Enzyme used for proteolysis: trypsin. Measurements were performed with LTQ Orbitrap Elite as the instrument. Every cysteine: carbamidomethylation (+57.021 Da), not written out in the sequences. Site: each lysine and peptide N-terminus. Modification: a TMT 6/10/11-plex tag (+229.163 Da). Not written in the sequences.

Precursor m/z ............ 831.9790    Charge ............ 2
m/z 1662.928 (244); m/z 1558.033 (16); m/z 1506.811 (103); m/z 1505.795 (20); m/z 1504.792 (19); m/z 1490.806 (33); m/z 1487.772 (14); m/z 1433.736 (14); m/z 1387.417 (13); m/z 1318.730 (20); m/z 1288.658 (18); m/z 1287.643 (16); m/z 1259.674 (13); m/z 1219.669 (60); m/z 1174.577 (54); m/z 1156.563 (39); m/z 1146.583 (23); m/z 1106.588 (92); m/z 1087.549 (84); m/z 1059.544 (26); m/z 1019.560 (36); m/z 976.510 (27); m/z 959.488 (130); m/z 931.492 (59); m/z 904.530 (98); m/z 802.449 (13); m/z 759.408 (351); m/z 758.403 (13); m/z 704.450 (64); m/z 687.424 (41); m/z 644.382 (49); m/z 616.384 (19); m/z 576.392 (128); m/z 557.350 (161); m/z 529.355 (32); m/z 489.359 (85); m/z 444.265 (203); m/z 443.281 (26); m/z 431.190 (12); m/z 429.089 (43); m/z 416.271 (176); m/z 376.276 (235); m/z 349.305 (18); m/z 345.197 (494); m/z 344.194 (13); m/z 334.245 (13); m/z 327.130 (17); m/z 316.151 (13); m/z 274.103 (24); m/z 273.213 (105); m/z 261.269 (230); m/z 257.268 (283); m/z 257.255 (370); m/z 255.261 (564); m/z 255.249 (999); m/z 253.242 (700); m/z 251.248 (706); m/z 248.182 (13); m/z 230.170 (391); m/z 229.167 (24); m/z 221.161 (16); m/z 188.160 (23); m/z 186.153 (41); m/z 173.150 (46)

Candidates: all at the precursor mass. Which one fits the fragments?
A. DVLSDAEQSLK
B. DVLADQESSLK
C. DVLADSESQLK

A. Matched fragment ions of the b and y series: 17 for A, 12 for B and 12 for C.

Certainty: probable
Assignments: 230.170 -> cleaved tag; 274.103 -> int. SDA; 316.151 -> int. LSD; 345.197 -> b1+; 376.276 -> y1+; 416.271 -> a2+; 444.265 -> b2+; 489.359 -> y2+; 529.355 -> a3+; 557.350 -> b3+; 576.392 -> y3+; 616.384 -> a4+; 644.382 -> b4+; 687.424 -> y4-NH3+; 704.450 -> y4+; 759.408 -> b5+; 904.530 -> y6+; 931.492 -> a7+; 959.488 -> b7+; 1019.560 -> y7+; 1059.544 -> a8+; 1087.549 -> b8+; 1106.588 -> y8+; 1146.583 -> a9+; 1156.563 -> b9-H2O+; 1174.577 -> b9+; 1219.669 -> y9+; 1318.730 -> y10+; 1662.928 -> precursor+